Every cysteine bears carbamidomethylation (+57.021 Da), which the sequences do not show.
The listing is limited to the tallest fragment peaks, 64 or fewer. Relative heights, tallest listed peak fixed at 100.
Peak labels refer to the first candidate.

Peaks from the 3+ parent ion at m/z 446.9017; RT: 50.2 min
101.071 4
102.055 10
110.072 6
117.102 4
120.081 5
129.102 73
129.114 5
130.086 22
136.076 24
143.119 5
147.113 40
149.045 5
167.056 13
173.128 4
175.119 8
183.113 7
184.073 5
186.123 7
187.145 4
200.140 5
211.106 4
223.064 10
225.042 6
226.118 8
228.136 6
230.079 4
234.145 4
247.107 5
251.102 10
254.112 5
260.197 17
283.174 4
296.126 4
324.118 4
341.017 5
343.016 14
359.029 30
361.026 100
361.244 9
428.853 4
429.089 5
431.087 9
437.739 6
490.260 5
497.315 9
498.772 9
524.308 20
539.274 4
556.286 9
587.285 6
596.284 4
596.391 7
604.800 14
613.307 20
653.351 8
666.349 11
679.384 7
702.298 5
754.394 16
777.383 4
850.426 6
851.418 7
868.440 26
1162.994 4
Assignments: 102.06 imm(E), 129.10 y1-18, 130.09 y1-17, 136.08 imm(Y), 147.11 y1, 200.14 a2, 211.11 b2-17, 228.14 b2, 260.20 y2, 361.24 y3, 490.26 y8-17(2+), 498.77 y8(2+), 524.31 y4, 556.29 y9(2+), 604.80 y10-17(2+), 613.31 y10(2+), 653.35 y5, 754.39 y6, 850.43 y7-18, 851.42 y7-17, 868.44 y7
Suggested sequence: INDKNTEYTLK [99%]
Modifications: none | Elemental formula: C58H95N15O21 | Calculated monoisotopic mass: 1337.6827 Da | Precursor error: +0.4 ppm | Explained intensity: 48% | Bond coverage: 10 of 10 | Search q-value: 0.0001 | Protein match: MIOREX complex component 9 (MRX9, Q07349) | Protein's organism: Saccharomyces cerevisiae | Neutral mass: 1337.683 Da | Stretches of unproven order: none

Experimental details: In terms of species, the sample is from Saccharomyces cerevisiae. Conditions of this sample: material: mitochondria. The digest was prepared with trypsin. These spectra were measured on Orbitrap Exploris 480.